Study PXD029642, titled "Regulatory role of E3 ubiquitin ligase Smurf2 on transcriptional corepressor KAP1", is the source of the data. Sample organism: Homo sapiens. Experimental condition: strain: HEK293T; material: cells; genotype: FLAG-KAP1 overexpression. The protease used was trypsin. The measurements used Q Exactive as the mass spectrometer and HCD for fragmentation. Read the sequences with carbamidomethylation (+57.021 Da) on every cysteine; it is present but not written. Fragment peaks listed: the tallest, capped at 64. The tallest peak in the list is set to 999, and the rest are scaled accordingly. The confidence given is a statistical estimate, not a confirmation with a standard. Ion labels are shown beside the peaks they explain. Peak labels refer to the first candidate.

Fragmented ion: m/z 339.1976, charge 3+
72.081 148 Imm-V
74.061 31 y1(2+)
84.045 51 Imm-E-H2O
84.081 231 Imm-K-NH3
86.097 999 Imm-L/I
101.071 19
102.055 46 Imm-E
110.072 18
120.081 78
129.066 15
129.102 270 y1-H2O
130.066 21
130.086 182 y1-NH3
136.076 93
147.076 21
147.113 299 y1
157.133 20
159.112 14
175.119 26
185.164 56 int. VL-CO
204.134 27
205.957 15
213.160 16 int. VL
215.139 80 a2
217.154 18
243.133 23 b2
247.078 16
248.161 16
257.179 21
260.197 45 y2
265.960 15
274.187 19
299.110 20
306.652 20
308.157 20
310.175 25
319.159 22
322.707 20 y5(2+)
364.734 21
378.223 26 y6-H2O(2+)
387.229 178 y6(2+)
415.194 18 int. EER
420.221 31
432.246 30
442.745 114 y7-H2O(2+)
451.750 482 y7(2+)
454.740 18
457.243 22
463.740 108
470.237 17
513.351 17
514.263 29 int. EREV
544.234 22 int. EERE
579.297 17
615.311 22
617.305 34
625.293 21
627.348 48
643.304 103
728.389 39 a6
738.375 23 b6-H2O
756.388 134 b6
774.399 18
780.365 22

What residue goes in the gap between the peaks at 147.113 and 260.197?
The two peaks differ by 113.084; this matches leucine or isoleucine (L/I), residue mass 113.084.

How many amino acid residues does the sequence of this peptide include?
Residue count: 8.

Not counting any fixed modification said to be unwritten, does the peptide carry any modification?
None.

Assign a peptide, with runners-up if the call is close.
LEEREVLK (confidence 95%)

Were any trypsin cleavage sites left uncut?
Uncut after R4; total 1.

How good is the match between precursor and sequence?
The theoretical value, m/z 339.1976, yields a relative error of 0.0 ppm.